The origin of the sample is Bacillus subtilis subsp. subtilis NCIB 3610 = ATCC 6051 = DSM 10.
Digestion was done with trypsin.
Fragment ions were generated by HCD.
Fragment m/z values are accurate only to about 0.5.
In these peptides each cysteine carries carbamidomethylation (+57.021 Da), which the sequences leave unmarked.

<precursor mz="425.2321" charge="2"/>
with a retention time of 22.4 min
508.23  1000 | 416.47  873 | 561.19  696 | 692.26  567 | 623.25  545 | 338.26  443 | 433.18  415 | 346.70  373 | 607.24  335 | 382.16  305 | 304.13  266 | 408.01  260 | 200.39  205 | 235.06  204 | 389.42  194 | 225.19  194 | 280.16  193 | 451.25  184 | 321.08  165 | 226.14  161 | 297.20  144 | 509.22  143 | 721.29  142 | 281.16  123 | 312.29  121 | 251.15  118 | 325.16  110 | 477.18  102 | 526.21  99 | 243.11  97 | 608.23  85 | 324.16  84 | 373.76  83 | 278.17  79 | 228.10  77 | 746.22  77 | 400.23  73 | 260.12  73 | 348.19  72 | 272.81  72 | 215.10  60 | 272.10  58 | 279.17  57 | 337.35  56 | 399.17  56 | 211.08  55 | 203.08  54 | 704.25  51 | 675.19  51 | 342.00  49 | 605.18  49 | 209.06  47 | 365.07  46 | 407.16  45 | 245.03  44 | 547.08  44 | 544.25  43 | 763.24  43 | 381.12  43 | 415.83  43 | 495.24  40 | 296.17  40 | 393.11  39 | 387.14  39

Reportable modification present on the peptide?
Nope.

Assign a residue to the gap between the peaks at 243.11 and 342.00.
The difference is 98.89, which corresponds to valine (V), residue mass 99.07.

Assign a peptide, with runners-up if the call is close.
- QNVGIYR (confidence 0.99)

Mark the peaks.
a2 215.10, b2-H2O 225.19, b2 243.11, y5 2+ 304.13, y2-NH3 321.08, b3-H2O 324.16, b3-NH3 325.16, y2 338.26, b3 342.00, b4-H2O 381.12, b4 399.17, precursor-H2O 2+ 416.47, y3-H2O 433.18, y3 451.25, b5-NH3 495.24, y4 508.23, y4 isotope 509.22, y5 607.24, y5 isotope 608.23, b6 675.19, y6-NH3 704.25, y6 721.29

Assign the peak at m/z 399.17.
You are looking at b4 at m/z 399.17, which corresponds to the first 4 residues (QNVG), charge 1+.

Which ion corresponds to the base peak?
The peak at m/z 508.23 is the ion y4, which here means the last 4 residues (GIYR), charge 1+.